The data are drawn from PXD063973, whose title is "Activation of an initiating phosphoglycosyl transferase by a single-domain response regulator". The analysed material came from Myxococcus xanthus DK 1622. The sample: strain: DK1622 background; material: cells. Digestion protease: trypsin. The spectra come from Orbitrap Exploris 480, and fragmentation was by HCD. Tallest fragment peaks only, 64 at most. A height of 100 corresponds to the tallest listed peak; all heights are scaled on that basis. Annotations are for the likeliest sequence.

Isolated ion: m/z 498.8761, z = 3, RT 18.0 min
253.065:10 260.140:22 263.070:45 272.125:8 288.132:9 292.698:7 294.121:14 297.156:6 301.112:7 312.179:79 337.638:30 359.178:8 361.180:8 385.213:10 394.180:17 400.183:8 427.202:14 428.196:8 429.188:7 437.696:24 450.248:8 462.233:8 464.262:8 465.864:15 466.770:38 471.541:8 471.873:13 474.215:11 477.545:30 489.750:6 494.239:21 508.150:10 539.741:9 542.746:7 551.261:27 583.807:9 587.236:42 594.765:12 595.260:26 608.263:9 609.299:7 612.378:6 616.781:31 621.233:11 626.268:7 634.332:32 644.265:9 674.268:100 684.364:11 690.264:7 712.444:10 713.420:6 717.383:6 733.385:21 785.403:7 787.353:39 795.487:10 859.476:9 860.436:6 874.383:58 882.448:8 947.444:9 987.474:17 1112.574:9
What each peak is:
312.179  y2
427.202  y3
587.236  y4
294.121  y4(2+)
674.268  y5
337.638  y5(2+)
787.353  y6
394.180  y6(2+)
874.383  y7
437.696  y7(2+)
987.474  y8
494.239  y8(2+)
551.261  y9(2+)
616.781  y10(2+)
263.070  b2
508.150  b4
621.233  b5
542.746  y9-17(2+)
608.263  y10-17(2+)
690.264  b6-18
477.545  parent-64(3+)
359.178  int(MNL)
Candidate: DM[Oxidation]MNLSLSC[Carbamidomethyl]DHR
Reliability: confident, 99%
Mods: oxidation on M2 and carbamidomethylation on C9; Formula: C57H95N19O22S3; Calculated monoisotopic mass: 1493.6061 Da; Precursor mass error: +0.2 ppm; Explained intensity: 58%; Bonds covered: 9 of 11; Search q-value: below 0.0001; Protein match: Dihydrolipoamide acetyltransferase component of pyruvate dehydrogenase complex (MXAN_4217, Q1D4N1); Position in protein: 376-387; Protein's organism: Myxococcus xanthus; Observed mass: 1493.606 Da